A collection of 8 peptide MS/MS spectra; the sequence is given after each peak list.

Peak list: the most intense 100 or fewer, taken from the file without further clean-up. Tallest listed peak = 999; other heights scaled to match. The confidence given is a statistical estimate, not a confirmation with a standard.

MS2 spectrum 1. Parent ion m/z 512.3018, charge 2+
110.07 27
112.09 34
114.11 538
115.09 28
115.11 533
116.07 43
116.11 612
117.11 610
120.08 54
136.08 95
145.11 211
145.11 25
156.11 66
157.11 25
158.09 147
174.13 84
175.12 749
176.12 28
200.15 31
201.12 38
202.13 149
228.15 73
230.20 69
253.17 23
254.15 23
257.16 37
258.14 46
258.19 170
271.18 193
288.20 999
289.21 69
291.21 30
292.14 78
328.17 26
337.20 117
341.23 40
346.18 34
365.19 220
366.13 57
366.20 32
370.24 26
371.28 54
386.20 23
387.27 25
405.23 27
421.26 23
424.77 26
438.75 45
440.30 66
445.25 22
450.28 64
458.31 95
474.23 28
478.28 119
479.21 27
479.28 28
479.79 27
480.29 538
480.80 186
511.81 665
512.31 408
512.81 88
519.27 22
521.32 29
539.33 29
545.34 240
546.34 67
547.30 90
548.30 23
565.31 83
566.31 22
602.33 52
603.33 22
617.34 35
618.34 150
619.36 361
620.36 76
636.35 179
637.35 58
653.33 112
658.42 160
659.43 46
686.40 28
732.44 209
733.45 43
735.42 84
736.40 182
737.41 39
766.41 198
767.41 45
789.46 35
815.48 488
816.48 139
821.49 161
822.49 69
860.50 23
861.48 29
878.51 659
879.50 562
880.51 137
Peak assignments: imm R-NH3 at 112.09, reporter at 114.11, reporter at 115.11, reporter at 116.11, reporter at 117.11, imm Y at 136.08, tag ion at 145.11, y1-H2O at 157.11, y1-NH3 at 158.09, y1 at 175.12, y1 iso1 at 176.12, a1 at 230.20, b1 at 258.19, y2-NH3 at 271.18, y2 at 288.20, y2 iso1 at 289.21, int(SYD) at 366.13, b2 at 371.28, y3-NH3 at 386.20, b3-H2O at 440.30, b3 at 458.31, int(ISYD) at 479.21, y5 at 653.33, b5 at 736.40, b5 iso1 at 737.41, y6 at 766.41, y6 iso1 at 767.41
Proposed sequence: (itraq4)-LISYDLR
Confidence: 0.99
Close rivals: none
Chemical formula: C44[13C]3H78N11[15N]O13
Matched intensity: 43%
Measured neutral mass: 1022.589 Da

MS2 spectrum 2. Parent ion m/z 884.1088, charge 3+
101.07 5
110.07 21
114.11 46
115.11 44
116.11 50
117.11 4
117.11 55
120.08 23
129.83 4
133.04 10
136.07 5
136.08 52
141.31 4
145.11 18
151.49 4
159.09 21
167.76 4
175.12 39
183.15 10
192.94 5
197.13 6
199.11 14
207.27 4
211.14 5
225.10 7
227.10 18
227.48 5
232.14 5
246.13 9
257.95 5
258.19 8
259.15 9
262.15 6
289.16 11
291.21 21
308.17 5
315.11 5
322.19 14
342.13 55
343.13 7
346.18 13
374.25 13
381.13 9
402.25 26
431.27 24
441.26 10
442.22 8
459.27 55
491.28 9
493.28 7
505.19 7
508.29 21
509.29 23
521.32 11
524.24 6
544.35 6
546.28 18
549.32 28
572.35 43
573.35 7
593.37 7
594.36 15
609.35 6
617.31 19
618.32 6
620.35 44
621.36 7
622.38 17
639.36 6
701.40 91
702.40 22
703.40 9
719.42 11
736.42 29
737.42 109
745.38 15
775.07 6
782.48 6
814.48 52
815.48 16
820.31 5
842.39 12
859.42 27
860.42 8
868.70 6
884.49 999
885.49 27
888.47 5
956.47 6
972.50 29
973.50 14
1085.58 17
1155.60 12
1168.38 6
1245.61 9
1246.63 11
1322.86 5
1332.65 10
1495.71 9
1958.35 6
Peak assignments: imm Q at 101.07, imm H at 110.07, reporter at 114.11, reporter at 115.11, reporter at 116.11, reporter at 117.11, reporter at 117.11, imm F at 120.08, imm C(cam) at 133.04, imm Y at 136.08, tag ion at 145.11, y1 at 175.12, int(LP-CO) at 183.15, int(PE-CO) at 199.11, int(LP) at 211.14, int(SH) at 225.10, int(PE) at 227.10, b1 at 259.15, y2 at 322.19, int(PED) at 342.13, int(PED) iso1 at 343.13, b2 at 346.18, a3 at 431.27, b3-H2O at 441.26, y3-NH3 at 442.22, b3 at 459.27, int(PEDY) at 505.19, y4 at 546.28, b4 at 572.35, b4 iso1 at 573.35, y5 at 617.31, y5 iso1 at 618.32, b5 at 701.40, b5 iso1 at 702.40, b5 iso2 at 703.40, y6 at 745.38, b6 at 814.48, b6 iso1 at 815.48, y7-NH3 at 842.39, y7 at 859.42, y7 iso1 at 860.42, y8 at 972.50, y8 iso1 at 973.50, y9 at 1085.58, b9 at 1155.60, y10 at 1245.61, y11 at 1332.65, y12 at 1495.71
Proposed sequence: (itraq4)-NSLIELPEDYSC(cam)LLNQASHFR
Confidence: 0.99
Close rivals: none
Chemical formula: C113[13C]3H180N31[15N]O37S
Matched intensity: 40%
Measured neutral mass: 2649.305 Da

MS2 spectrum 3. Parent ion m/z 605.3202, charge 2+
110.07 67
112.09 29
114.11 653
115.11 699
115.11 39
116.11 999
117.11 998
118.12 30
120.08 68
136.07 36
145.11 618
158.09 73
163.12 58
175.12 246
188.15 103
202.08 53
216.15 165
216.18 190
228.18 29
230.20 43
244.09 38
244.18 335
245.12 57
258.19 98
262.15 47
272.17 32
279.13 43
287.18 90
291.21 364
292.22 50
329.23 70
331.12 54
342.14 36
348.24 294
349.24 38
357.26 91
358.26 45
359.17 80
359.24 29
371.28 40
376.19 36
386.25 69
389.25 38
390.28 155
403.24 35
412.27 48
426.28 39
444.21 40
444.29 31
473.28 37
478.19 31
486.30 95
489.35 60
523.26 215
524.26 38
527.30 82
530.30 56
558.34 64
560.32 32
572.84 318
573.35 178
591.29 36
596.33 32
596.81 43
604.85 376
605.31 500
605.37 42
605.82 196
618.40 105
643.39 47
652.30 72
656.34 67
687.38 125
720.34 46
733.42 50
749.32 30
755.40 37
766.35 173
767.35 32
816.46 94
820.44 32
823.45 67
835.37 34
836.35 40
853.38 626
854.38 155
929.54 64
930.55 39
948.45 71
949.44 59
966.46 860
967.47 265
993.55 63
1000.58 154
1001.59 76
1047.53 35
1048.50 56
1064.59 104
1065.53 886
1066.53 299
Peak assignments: imm R-NH3 at 112.09, reporter at 114.11, reporter at 115.11, reporter at 115.11, reporter at 116.11, reporter at 117.11, reporter iso1 at 118.12, imm F at 120.08, tag ion at 145.11, y1-NH3 at 158.09, y1 at 175.12, a1 at 216.18, b1 at 244.18, y2-NH3 at 245.12, y2 at 262.15, int(SNE) at 331.12, b2 at 357.26, y3-NH3 at 359.17, y3 at 376.19, b3-H2O at 426.28, int(ISNE) at 444.21, b3 at 444.29, int(SNEF) at 478.19, y4 at 523.26, y4 iso1 at 524.26, b4 at 558.34, precursor-NH3++ at 596.81, y5 at 652.30, b5 at 687.38, y6-NH3 at 749.32, y6 at 766.35, y6 iso1 at 767.35, y7-H2O at 835.37, y7-NH3 at 836.35, y7 at 853.38, y7 iso1 at 854.38, y8-H2O at 948.45, y8-NH3 at 949.44, y8 at 966.46, y8 iso1 at 967.47
Proposed sequence: (itraq4)-VISNEFNSR
Confidence: 0.99
Close rivals: none
Chemical formula: C49[13C]3H84N15[15N]O17
Matched intensity: 56%
Measured neutral mass: 1208.626 Da

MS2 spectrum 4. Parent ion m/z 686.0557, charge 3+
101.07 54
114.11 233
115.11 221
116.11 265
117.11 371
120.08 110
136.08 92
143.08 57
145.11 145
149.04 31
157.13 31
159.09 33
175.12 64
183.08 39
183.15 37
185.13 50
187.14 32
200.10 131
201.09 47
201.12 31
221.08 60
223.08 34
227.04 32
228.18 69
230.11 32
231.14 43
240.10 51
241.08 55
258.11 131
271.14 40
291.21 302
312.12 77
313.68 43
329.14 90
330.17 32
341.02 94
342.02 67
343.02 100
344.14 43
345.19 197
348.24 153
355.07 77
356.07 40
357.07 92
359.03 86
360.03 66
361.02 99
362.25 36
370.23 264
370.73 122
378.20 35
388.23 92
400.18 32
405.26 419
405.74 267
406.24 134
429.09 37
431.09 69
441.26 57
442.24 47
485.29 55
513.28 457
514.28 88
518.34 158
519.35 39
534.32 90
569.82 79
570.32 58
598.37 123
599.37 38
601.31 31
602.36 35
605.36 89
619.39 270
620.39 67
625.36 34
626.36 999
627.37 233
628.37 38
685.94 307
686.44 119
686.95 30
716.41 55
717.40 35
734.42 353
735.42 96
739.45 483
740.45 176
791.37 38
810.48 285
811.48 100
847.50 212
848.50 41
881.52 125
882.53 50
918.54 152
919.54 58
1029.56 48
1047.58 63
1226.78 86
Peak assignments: imm Q at 101.07, reporter at 114.11, reporter at 115.11, reporter at 116.11, reporter at 117.11, int(AA) at 143.08, tag ion at 145.11, int(AL-CO) at 157.13, int(EA-H2O) at 183.08, int(AL) at 185.13, int(AQ) at 200.10, int(EA) at 201.09, int(QE-CO) at 230.11, int(QE-H2O) at 240.10, int(QE) at 258.11, int(AAQ) at 271.14, y1 at 291.21, int(AQE) at 329.14, int(LDT) at 330.17, b2 at 345.19, y2-NH3 at 388.23, int(AAQE) at 400.18, y2 at 405.26, b3 at 442.24, a4 at 485.29, b4 at 513.28, b4 iso1 at 514.28, y3 at 518.34, y3 iso1 at 519.35, a5 at 598.37, a5 iso1 at 599.37, y4-NH3 at 602.36, y4 at 619.39, y4 iso1 at 620.39, b5 at 626.36, b5 iso1 at 627.37, b5 iso2 at 628.37, y5-H2O at 716.41, y5-NH3 at 717.40, y5 at 734.42, y5 iso1 at 735.42, b6 at 739.45, b6 iso1 at 740.45, b7 at 810.48, b7 iso1 at 811.48, y6 at 847.50, y6 iso1 at 848.50, b8 at 881.52, b8 iso1 at 882.53, y7 at 918.54, y7 iso1 at 919.54, y8-H2O at 1029.56, y8 at 1047.58
Proposed sequence: (itraq4)-AEPALLAAQEALDTLNK(itraq4)
Confidence: 0.99
Close rivals: none
Chemical formula: C85[13C]6H154N22[15N]2O29
Matched intensity: 68%
Measured neutral mass: 2055.145 Da

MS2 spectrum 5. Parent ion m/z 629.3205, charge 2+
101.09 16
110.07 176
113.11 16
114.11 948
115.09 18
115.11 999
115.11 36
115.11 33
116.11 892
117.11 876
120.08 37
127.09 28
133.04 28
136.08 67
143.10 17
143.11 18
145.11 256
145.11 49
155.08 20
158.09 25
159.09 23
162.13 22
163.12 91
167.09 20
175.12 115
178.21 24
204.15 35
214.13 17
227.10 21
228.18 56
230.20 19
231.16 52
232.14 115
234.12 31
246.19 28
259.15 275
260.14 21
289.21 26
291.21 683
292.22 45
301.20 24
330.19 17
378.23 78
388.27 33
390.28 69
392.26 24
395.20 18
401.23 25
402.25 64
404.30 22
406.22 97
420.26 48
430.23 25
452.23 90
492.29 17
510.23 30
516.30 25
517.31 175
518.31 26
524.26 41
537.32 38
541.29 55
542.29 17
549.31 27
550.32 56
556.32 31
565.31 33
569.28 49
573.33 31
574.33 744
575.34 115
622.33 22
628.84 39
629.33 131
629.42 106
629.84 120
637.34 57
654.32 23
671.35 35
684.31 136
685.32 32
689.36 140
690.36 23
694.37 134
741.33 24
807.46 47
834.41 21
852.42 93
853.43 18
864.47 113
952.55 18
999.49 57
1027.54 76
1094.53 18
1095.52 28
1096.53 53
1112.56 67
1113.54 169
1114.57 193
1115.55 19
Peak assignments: reporter at 114.11, reporter at 115.11, reporter at 115.11, reporter at 115.11, reporter at 116.11, reporter at 117.11, imm F at 120.08, int(GP-CO) at 127.09, imm Y at 136.08, tag ion at 145.11, int(GP) at 155.08, int(PE) at 227.10, a1 at 231.16, b1 at 259.15, y1 at 291.21, y1 iso1 at 292.22, a2 at 378.23, y2-H2O at 402.25, b2 at 406.22, y2 at 420.26, y3 at 517.31, y3 iso1 at 518.31, a3 at 541.29, a3 iso1 at 542.29, y4-H2O at 556.32, b3 at 569.28, y4 at 574.33, y4 iso1 at 575.34, y5-H2O at 671.35, b4 at 684.31, b4 iso1 at 685.32, y5 at 689.36, y5 iso1 at 690.36, b5 at 741.33, y6-H2O at 834.41, y6 at 852.42, y6 iso1 at 853.43, y7 at 999.49
Proposed sequence: (itraq4)-NFYDGPEK(itraq4)
Confidence: 0.99
Close rivals: none
Chemical formula: C52[13C]6H84N12[15N]2O17
Matched intensity: 70%
Measured neutral mass: 1256.626 Da

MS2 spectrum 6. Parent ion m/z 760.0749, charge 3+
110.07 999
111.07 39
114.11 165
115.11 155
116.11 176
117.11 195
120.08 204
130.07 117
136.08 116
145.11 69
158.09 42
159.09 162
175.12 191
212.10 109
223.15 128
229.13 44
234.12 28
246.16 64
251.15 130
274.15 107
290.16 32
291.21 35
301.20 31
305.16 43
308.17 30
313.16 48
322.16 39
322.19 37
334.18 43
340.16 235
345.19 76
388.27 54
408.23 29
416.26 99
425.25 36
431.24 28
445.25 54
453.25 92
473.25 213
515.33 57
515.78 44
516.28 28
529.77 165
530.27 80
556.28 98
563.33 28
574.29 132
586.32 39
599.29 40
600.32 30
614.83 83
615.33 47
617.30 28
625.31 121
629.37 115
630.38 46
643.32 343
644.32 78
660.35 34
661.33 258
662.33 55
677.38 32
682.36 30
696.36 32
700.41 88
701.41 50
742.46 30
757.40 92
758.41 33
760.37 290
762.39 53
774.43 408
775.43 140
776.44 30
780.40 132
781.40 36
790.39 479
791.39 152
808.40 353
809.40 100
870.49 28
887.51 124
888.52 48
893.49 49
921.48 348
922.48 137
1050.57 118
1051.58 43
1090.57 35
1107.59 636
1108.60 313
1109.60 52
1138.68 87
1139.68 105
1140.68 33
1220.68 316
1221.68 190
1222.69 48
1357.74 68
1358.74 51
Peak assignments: imm H at 110.07, imm H iso1 at 111.07, reporter at 114.11, reporter at 115.11, reporter at 116.11, reporter at 117.11, imm F at 120.08, imm Y at 136.08, tag ion at 145.11, y1-NH3 at 158.09, y1 at 175.12, int(PN) at 212.10, int(LH-CO) at 223.15, a1 at 246.16, int(LH) at 251.15, b1 at 274.15, y2-NH3 at 305.16, int(HLG) at 308.17, y2 at 322.19, int(LGY) at 334.18, int(PNQ) at 340.16, b2 at 345.19, a3 at 445.25, int(LPNQ) at 453.25, b3 at 473.25, b8++ at 529.77, b8++ iso1 at 530.27, b4-H2O at 556.28, y4 at 563.33, b4 at 574.29, b9++ at 586.32, int(PNQLF) at 600.32, b10++ at 614.83, b10++ iso1 at 615.33, b5-H2O at 643.32, b5-H2O iso1 at 644.32, y5-NH3 at 660.35, b5 at 661.33, b5 iso1 at 662.33, y5 at 677.38, b11++ at 696.36, y6-NH3 at 757.40, y6-NH3 iso1 at 758.41, y6 at 774.43, y6 iso1 at 775.43, y6 iso2 at 776.44, a6 at 780.40, a6 iso1 at 781.40, b6-H2O at 790.39, b6-H2O iso1 at 791.39, b6 at 808.40, b6 iso1 at 809.40, y7-NH3 at 870.49, y7 at 887.51, y7 iso1 at 888.52, a7 at 893.49, b7 at 921.48, b7 iso1 at 922.48, y8 at 1050.57, y8 iso1 at 1051.58, y9-NH3 at 1090.57, y9 at 1107.59, y9 iso1 at 1108.60, y9 iso2 at 1109.60, y10 at 1220.68, y10 iso1 at 1221.68, y10 iso2 at 1222.69, y11 at 1357.74, y11 iso1 at 1358.74
Proposed sequence: (itraq4)-EAQTSFLHLGYLPNQLFR
Confidence: 0.99
Close rivals: none
Chemical formula: C103[13C]3H160N27[15N]O28
Matched intensity: 83%
Measured neutral mass: 2277.203 Da

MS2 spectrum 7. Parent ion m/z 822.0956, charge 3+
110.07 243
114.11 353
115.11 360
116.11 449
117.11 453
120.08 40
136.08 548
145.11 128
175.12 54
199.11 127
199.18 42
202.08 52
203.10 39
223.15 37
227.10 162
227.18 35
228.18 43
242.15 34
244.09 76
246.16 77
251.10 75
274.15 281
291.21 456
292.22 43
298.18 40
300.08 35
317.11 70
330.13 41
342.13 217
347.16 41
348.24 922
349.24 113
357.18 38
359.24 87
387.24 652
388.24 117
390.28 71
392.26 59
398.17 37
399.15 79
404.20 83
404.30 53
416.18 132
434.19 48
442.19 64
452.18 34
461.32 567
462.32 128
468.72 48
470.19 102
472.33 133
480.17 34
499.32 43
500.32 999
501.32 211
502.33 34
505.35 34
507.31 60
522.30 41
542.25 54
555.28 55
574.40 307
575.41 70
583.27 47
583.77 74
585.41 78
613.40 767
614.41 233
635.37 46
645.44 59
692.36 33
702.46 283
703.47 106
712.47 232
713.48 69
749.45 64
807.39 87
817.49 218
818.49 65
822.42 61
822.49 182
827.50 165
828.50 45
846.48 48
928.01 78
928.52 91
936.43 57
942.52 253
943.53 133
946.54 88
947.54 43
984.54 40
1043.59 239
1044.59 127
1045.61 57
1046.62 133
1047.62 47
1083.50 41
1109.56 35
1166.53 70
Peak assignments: reporter at 114.11, reporter at 115.11, reporter at 116.11, reporter at 117.11, imm Y at 136.08, tag ion at 145.11, int(PE-CO) at 199.11, int(II-CO) at 199.18, int(SN) at 202.08, int(PE) at 227.10, int(II) at 227.18, int(GAL) at 242.15, int(DGA) at 244.09, a1 at 246.16, int(YS) at 251.10, b1 at 274.15, y1 at 291.21, y1 iso1 at 292.22, int(SND) at 317.11, int(VDD) at 330.13, int(DPE) at 342.13, y2 at 348.24, y2 iso1 at 349.24, int(DGAL) at 357.18, a2 at 359.24, b2 at 387.24, b2 iso1 at 388.24, int(PEDG) at 399.15, y3 at 461.32, y3 iso1 at 462.32, int(PEDGA) at 470.19, a3 at 472.33, int(DYSN) at 480.17, b3 at 500.32, b3 iso1 at 501.32, b3 iso2 at 502.33, y9++ at 522.30, y4 at 574.40, y4 iso1 at 575.41, int(PEDGAL) at 583.27, a4 at 585.41, b4 at 613.40, b4 iso1 at 614.41, y5 at 645.44, y6 at 702.46, y6 iso1 at 703.47, b5 at 712.47, b5 iso1 at 713.48, y7 at 817.49, y7 iso1 at 818.49, b6 at 827.50, b6 iso1 at 828.50, b7 at 942.52, b7 iso1 at 943.53, y8 at 946.54, y8 iso1 at 947.54, y9 at 1043.59, y9 iso1 at 1044.59
Proposed sequence: (itraq4)-EIILVDDYSNDPEDGALLGK(itraq4)
Confidence: 0.99
Close rivals: none
Chemical formula: C103[13C]6H174N24[15N]2O38
Matched intensity: 82%
Measured neutral mass: 2463.265 Da

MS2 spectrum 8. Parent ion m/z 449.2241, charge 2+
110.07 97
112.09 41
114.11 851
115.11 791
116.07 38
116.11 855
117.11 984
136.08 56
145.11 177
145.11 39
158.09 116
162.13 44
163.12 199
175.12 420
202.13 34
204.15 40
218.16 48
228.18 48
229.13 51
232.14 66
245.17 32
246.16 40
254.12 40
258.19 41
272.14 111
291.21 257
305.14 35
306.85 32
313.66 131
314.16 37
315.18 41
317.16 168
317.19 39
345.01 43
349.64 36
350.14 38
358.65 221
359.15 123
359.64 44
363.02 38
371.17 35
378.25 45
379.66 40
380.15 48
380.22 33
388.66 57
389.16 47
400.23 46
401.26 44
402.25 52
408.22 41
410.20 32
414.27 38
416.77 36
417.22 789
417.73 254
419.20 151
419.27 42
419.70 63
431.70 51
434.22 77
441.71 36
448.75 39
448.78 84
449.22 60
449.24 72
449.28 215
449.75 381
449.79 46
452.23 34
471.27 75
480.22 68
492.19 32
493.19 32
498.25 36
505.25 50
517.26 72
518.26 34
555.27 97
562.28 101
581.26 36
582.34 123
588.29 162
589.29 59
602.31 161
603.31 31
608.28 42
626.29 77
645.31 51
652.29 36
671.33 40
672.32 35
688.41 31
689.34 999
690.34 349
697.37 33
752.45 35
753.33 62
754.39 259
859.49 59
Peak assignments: imm R-NH3 at 112.09, reporter at 114.11, reporter at 115.11, reporter at 116.11, reporter at 117.11, tag ion at 145.11, y1-NH3 at 158.09, y1 at 175.12, a1 at 204.15, y2-NH3 at 229.13, b1 at 232.14, y2 at 246.16, y3 at 317.19, y4-CH4SO at 400.23, precursor-CH4SO++ at 417.22, precursor-CH4SO++ iso1 at 417.73, b3 at 434.22, y5-CH4SO at 471.27, b4-CH4SO at 517.26, b4-CH4SO iso1 at 518.26, b4 at 581.26, b5-CH4SO at 588.29, b5-CH4SO iso1 at 589.29, y6-CH4SO at 602.31, y6-CH4SO iso1 at 603.31, b5 at 652.29
Proposed sequence: (itraq4)-SMAM(ox)AAR
Confidence: 0.90
Close rivals: none
Chemical formula: C32[13C]3H64N11[15N]O11S2
Matched intensity: 49%
Measured neutral mass: 896.434 Da

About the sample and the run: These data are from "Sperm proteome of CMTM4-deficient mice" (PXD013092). The sample derives from Mus musculus. Conditions of this sample: material: sperm; itraq mix: Cmtm4 knockout and wild type. The enzyme used for digestion was trypsin. Acquired on Q Exactive.